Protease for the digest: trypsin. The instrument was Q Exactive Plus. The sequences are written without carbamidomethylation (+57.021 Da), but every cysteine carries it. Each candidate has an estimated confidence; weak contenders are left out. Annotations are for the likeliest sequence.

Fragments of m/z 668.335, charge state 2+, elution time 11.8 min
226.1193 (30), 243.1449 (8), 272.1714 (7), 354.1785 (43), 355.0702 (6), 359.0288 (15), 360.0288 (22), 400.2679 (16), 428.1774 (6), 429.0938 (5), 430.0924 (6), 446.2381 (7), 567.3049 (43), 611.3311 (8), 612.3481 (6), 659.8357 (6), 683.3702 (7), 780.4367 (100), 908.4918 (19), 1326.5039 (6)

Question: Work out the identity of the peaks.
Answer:
| m/z | ion |
|---|---|
| 272.17 | y2 +PR |
| 400.27 | y3 +K |
| 612.35 | y5 +PD |
| 780.44 | y7 +PA |
| 908.49 | y8 +Q |
| 567.30 | y10(2+) +PQ |
| 428.18 | b4 |
| 446.24 | y8-17(2+) |
| 226.12 | PQ internal |
| 354.18 | PQQ internal |

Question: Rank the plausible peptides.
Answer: DSPQQPAPDKPR
Estimated probability: 0.99

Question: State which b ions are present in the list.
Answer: b4.

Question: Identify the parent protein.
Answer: Splicing factor 3A subunit 2 (NEZAVI_LOCUS5526, A0A9P0E754), residues 92 to 103.